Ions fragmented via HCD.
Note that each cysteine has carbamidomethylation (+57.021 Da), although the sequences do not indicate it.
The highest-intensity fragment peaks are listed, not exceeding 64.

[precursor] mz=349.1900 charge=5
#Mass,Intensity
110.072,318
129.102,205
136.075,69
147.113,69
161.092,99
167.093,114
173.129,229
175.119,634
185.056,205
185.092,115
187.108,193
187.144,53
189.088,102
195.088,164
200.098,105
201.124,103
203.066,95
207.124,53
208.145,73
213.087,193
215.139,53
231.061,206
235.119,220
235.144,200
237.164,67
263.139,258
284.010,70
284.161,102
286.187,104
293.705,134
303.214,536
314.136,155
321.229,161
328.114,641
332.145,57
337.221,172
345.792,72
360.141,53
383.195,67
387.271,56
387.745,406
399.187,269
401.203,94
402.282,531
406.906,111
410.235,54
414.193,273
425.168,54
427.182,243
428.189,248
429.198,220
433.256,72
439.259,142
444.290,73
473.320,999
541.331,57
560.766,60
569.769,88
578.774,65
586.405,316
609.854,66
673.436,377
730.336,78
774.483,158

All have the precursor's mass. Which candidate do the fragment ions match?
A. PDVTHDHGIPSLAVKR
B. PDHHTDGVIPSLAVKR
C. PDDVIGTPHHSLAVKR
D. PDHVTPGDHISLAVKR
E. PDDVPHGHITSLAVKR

E, that is, PDDVPHGHITSLAVKR. How many b and y ions match? 11 for A, 11 for B, 14 for C, 11 for D and 21 for E.

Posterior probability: 0.90
Fragment ions:
ion	m/z
y1	175.12
y2	303.21
y3	402.28
y4	473.32
y4^2	237.16
y5	586.41
y5^2	293.71
y6	673.44
y6^2	337.22
y7	774.48
y7^2	387.75
y8^2	444.29
y10^2	541.33
y11^2	609.85
y11^3	406.91
y12^3	439.26
b2	213.09
b3	328.11
b4	427.18
b8^2	428.19
b11^2	578.77
y2-NH3	286.19
b11-H2O^2	569.77
a2	185.09
a4	399.19
prec-NH3^5	345.79
int(TS-CO)	161.09
int(HG-CO)	167.09
int(SL-CO)	173.13
int(IT-CO)	187.14
int(TS)	189.09
int(HG)	195.09
int(SL)	201.12
int(DD-CO)	203.07
int(PH-CO)	207.12
int(IT)	215.14
int(DD)	231.06
int(PH)	235.12
int(HGH)	332.15
int(PHGH)	429.20
H immonium	110.07